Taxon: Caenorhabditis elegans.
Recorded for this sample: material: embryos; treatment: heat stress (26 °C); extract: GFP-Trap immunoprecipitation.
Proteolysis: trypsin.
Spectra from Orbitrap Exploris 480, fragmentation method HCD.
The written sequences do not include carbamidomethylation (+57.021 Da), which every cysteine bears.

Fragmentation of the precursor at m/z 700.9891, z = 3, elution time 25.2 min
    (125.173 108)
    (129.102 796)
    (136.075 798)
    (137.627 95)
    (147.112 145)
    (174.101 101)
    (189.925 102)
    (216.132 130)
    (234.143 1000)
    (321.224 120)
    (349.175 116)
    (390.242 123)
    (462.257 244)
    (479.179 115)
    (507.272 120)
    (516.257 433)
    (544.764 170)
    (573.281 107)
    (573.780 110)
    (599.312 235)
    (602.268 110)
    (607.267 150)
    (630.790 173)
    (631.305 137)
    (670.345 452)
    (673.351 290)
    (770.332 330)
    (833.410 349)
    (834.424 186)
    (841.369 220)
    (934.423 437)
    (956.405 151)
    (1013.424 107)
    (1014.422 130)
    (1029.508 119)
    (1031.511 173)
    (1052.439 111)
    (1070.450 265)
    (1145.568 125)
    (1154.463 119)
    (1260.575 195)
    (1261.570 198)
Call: KAYEDYAN(deam)GGPTYAHLDSK (confidence 99%)
Molecular formula: C93H133N23O33
Calculated mass: 2099.9436 Da
Error: +0.9 ppm
Share of listed intensity explained: 82%
Bonds covered: 13 of 18
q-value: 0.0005
Source protein: Heat shock protein 110 (hsp-110, Q05036)
Location: 670-688
Species: Caenorhabditis elegans
What each peak is: 129.102 y1-H2O; 136.075 imm(Y); 147.112 y1; 216.132 y2-H2O; 234.143 y2; 349.175 y3; 462.257 y4; 479.179 int. AYED; 516.257 y9++; 544.764 y10++; 573.281 y11++; 573.780 y11++ 13C; 599.312 y5; 607.267 b5; 630.790 y12++; 670.345 y6; 770.332 b6; 833.410 y7; 841.369 b7; 934.423 b17++; 956.405 b8; 1013.424 b9; 1014.422 b9 13C; 1031.511 y9; 1052.439 b10-H2O; 1070.450 b10; 1145.568 y11; 1260.575 y12; 1261.570 y12 13C